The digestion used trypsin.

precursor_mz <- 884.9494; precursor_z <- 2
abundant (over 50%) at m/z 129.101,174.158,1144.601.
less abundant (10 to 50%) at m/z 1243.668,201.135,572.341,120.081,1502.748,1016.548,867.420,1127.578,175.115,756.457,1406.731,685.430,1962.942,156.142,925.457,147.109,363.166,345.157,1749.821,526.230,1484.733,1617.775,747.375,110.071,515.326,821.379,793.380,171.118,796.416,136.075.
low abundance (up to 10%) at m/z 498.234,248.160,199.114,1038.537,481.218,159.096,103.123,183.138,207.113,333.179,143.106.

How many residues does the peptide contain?
The peptide has 16 residues.

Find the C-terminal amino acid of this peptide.
That is lysine (K).

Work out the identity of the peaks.
248.160 [y_2], 515.326 [y_5], 572.341 [y_6], 685.430 [y_7], 756.457 [y_8], 1016.548 [y_10], 1144.601 [y_11], 1243.668 [y_12], 1406.731 [y_13], 363.166 [b_3], 526.230 [b_4], 129.101 [y_1-H2O], 1127.578 [y_11-NH3], 345.157 [b_3-H2O], 207.113 [a_2], 498.234 [a_4], 120.081 [imm(F)], 136.075 [imm(Y)]

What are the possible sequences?
FSQYVQEMALGGPLTK
Estimated confidence: firm
Other possibilities: nothing close

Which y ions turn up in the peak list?
y2, y5, y6, y7, y8, y10, y11, y12 and y13.

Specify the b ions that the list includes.
b3 and b4.

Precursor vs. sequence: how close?
Calculation gives m/z 884.9506, hence an error of -1.3 ppm.

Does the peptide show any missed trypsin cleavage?
Missed cleavages: none.